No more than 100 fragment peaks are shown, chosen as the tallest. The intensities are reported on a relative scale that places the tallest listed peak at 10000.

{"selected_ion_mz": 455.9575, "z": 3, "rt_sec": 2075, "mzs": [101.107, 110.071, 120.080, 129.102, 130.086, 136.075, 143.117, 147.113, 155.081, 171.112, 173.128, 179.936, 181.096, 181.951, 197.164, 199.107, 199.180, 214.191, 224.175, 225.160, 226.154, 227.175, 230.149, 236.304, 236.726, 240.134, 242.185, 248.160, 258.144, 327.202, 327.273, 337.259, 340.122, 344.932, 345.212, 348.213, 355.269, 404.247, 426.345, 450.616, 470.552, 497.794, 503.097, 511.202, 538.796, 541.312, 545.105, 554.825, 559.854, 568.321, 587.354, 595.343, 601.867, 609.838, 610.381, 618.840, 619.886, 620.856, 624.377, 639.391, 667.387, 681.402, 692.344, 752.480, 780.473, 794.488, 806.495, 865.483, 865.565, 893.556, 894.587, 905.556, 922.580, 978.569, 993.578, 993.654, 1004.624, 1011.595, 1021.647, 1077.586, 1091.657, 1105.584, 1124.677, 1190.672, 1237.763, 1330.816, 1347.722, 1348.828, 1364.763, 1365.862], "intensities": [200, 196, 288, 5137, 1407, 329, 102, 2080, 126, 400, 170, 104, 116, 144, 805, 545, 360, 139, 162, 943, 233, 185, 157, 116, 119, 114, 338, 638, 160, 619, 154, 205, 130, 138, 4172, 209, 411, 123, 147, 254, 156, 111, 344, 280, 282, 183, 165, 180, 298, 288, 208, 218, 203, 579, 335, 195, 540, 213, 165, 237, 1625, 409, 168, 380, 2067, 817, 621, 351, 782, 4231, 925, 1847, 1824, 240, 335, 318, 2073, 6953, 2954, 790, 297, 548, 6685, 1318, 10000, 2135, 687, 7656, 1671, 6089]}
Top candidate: KLIPRNTVVPTK
Chance of being right: 99%
Other candidates: -
Modifications: none | Molecular formula: C62H112N18O16 | Protein match: Endoplasmic reticulum chaperone BiP (HSPA5, P11021) | Location: 435-446 | Taxon: Homo sapiens | Observed mass: 1364.851 Da | Order not fixed by the main ion series: P4-V8
Fragment annotation: 147.113 y1, 248.160 y2, 345.212 y3, 1011.595 y9, 1124.677 y10, 1237.763 y11, 242.185 b2, 355.269 b3, 922.580 b8, 1021.647 b9, 559.854 b10++, 610.381 b11++, 129.102 y1-H2O, 130.086 y1-NH3, 230.149 y2-H2O, 327.202 y3-H2O, 993.578 y9-H2O, 224.175 b2-H2O, 225.160 b2-NH3, 337.259 b3-H2O, 806.495 b7-NH3, 905.556 b8-NH3, 1004.624 b9-NH3, 601.867 b11-NH3++, 101.107 a1, 214.191 a2, 327.273 a3, 894.587 a8, 993.654 a9, 1365.862 precursor, 171.112 internal-PT-CO, 181.096 internal-PT-H2O, 199.107 internal-PT, 199.180 internal-LI-CO, 227.175 internal-LI, 568.321 internal-PRNTV, 667.387 internal-PRNTVV

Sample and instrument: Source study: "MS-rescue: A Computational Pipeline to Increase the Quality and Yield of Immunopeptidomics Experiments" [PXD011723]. The sample derives from Homo sapiens. The spectra come from peptides that were not subjected to protease digestion. The spectra were recorded on Orbitrap Fusion Lumos.